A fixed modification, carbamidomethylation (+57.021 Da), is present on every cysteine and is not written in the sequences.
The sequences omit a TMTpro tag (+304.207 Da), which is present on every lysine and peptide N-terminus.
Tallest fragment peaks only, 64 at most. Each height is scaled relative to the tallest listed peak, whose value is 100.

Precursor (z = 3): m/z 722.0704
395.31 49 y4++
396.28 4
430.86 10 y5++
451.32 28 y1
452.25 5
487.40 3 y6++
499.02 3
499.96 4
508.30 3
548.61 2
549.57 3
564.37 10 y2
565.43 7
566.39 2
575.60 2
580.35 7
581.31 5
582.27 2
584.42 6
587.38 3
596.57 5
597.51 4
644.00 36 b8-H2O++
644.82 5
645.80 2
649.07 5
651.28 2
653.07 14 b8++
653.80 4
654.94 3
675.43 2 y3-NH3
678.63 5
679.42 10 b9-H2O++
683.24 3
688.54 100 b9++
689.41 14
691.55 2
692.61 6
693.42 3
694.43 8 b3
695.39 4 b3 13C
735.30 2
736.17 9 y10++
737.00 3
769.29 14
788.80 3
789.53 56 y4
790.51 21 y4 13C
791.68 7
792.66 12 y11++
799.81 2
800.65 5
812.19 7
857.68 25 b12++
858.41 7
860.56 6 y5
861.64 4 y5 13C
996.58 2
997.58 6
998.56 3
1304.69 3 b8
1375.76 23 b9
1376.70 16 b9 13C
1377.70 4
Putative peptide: FELSCYSLAPQIK (secure)
PTMs: only the fixed ones
Elemental formula: C87[13C]14H160N18[15N]4O27S
Share of listed intensity explained: 71%
From protein: Argininosuccinate synthase (ASS1, P00966)
Position in protein: 128-140
Stretches of unproven order: F1-E2, S4-S7, P10-Q11

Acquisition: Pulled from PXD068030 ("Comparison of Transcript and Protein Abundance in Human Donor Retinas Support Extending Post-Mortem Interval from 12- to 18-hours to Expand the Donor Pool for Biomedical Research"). Species of origin: Homo sapiens. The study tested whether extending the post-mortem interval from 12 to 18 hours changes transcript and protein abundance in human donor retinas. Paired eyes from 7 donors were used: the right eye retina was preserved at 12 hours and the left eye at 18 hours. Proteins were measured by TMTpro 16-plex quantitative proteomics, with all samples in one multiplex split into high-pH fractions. Experimental condition: material: retina (macular punch inferior to fovea); mixed in multiplex: post-mortem interval 12 h and 18 h, 7 donors; fraction: high pH fraction 33% acetonitrile. Proteolytic enzyme: trypsin. The peptide ions were fragmented by CID; the mass spectrometer was Orbitrap Eclipse. Fragment masses are of low resolution, good to about 0.5 m/z.